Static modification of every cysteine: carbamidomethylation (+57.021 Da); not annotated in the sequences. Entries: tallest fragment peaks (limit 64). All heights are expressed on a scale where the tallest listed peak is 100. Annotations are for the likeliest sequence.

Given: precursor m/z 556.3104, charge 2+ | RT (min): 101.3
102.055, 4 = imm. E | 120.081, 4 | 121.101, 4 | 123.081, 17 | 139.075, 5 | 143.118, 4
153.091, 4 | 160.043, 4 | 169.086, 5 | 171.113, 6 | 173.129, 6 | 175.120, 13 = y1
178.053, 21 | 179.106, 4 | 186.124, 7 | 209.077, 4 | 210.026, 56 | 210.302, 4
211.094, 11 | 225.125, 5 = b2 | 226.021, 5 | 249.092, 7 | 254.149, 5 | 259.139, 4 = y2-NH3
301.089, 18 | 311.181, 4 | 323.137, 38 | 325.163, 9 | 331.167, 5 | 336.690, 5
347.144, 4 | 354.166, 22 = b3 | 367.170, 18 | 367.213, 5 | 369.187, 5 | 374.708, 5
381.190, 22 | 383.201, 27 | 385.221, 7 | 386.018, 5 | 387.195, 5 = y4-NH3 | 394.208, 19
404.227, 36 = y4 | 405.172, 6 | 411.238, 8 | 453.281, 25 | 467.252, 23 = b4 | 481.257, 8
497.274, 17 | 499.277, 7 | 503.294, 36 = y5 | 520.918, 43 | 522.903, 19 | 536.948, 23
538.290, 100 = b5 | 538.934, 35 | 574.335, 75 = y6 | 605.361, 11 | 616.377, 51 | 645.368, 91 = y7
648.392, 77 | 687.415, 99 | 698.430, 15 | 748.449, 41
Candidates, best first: {"[Gln->pyro-Glu]-QLELAAVGATR": "99%"}
Mods: cyclisation to pyroglutamate on the N-terminus
Calculated mass: 1110.6033 Da
Precursor error: +2.6 ppm
Explained intensity: 32%
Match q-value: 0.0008
Source protein: BAP29/BAP31 transmembrane domain-containing protein (CHLRE_01g018600v5, A0A2K3E5Z9)
Position in protein: 135-145
Measured neutral mass: 1110.606 Da

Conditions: Sampled organism(s): Chlamydomonas reinhardtii. The sample: material: isolated lipid droplets; treatment: nitrogen starvation; genotype: wild type. The peptides come from proteins digested with trypsin. The measurements were made on Q Exactive HF.